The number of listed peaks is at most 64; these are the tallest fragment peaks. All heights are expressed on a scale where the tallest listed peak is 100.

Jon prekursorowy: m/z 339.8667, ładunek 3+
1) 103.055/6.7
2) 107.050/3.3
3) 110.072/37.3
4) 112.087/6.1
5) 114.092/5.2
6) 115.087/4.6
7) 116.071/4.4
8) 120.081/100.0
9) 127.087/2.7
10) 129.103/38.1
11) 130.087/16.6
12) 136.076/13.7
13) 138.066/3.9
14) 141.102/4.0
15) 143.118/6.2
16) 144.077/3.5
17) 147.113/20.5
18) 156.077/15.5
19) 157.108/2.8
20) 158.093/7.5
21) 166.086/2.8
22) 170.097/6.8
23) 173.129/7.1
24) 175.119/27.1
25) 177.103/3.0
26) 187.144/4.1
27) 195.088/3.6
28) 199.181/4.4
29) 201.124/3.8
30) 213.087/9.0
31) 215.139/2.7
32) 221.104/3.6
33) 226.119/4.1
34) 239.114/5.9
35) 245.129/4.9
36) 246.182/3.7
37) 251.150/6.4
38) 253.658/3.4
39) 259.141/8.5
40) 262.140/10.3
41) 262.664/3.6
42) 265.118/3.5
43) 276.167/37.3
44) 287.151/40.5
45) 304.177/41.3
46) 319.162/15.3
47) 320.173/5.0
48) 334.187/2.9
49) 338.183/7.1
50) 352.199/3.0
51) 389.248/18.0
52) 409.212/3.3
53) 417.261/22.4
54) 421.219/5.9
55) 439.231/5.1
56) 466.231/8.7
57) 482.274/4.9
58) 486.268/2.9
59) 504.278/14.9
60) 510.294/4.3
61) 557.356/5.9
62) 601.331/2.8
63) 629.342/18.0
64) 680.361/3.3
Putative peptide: FRLPDITR - 0.99
Modified residues: none
Formula: C46H76N14O12
Backbone bonds with an ion: 6 of 7
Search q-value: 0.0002
Source protein: Vitamin K-dependent protein S (PROS1, A0A3Q2HAN3)
Protein positions: 552-559
Measured neutral mass: 1016.578 Da
Ions assigned: 175.119 = y1 +R, 276.167 = y2 +T, 389.248 = y3 +I, 504.278 = y4 +D, 601.331 = y5 +P, 304.177 = b2 +FR, 417.261 = b3 +L, 629.342 = b5 +PD, 157.108 = y1-H2O, 158.093 = y1-NH3, 259.141 = y2-NH3, 486.268 = y4-H2O, 287.151 = b2-NH3, 144.077 = b2-NH3++, 334.187 = parent-NH3+++, 187.144 = int. IT-CO, 213.087 = int. PD, 215.139 = int. IT, 482.274 = int. RLPD, 112.087 = imm R-NH3, 120.081 = imm F
Further peaks fit a co-eluting peptide: SLHTLFGDK (3+), giving 147.113 = y1, 201.124 = b2, 262.140 = y2, 319.162 = y3, 338.183 = b3, 439.231 = b4, 466.231 = y4, 680.361 = y6

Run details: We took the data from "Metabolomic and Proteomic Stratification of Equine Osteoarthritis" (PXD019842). The sample comes from Equus caballus. Conditions of this sample: material: synovial fluid; extract: ProteoMiner depleted. enzyme=trypsin. For these measurements the instrument was Q Exactive.